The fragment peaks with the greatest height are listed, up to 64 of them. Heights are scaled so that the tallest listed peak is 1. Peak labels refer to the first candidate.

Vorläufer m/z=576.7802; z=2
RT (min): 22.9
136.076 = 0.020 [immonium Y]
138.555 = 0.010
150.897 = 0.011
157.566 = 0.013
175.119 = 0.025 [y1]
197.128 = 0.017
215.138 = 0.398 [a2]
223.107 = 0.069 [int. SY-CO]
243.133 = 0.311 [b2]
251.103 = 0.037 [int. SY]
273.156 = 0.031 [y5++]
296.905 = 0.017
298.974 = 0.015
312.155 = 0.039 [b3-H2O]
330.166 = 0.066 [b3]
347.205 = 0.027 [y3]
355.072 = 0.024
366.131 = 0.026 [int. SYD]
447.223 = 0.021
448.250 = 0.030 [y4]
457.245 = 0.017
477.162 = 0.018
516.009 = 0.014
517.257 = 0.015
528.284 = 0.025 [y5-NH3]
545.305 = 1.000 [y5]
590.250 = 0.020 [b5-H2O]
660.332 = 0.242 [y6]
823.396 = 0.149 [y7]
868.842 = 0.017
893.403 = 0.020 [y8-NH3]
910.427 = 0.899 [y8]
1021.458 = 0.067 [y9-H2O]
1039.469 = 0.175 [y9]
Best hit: LQ[Deamidated]SYDPTTAR (near certain, 99%)
Elemental formula: C49H77N13O19
Calculated mass: 1151.5459 Da
Explained intensity: 95%
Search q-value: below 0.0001
Source protein: Bacterial extracellular solute-binding protein (FEAC_02050, A0A0D8FX36)
Location: 250-259
Protein's organism: Ferrimicrobium acidiphilum
Observed mass: 1151.546 Da

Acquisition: Source organism: Ferrimicrobium acidiphilum DSM 19497. Sample details: strain: DSM 19497; material: cells. Protein cleavage by trypsin. For these measurements the instrument was Orbitrap Fusion and fragmentation was done by HCD.